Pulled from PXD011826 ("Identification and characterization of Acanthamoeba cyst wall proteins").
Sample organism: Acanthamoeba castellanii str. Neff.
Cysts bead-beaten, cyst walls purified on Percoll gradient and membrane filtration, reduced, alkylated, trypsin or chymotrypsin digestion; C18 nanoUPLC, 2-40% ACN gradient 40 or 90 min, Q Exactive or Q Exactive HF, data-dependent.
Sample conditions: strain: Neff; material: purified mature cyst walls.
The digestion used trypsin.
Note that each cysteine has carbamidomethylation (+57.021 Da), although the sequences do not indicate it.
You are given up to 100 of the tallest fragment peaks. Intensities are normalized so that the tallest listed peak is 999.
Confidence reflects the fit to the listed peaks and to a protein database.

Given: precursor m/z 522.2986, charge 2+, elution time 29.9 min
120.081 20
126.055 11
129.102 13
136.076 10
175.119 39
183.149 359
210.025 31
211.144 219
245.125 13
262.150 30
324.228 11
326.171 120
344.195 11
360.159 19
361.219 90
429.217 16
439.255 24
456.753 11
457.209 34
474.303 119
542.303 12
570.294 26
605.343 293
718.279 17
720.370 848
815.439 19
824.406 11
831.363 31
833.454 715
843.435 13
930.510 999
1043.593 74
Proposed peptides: {"LPLDMIVSR": 0.99}
Monoisotopic mass: 1042.5845 Da
Precursor mass error: -1.8 ppm
Share of listed intensity explained: 96%
Cleavages seen: 8 of 8
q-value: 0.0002
Source protein: Phosphoribosyltransferase domain-containing protein (ACA1_183300, L8HAD1)
Protein's organism: Acanthamoeba castellanii
Peaks accounted for:
175.119: y1
183.149: a2
211.144: b2
245.125: y2-17
262.150: y2
324.228: b3
326.171: internal-PLD
344.195: y3-17
360.159: internal-LDM
361.219: y3
439.255: b4
456.753: y8-18(2+)
457.209: internal-PLDM
474.303: y4
542.303: a5
570.294: b5
605.343: y5
720.370: y6
815.439: y7-18
833.454: y7
930.510: y8
1043.593: precursor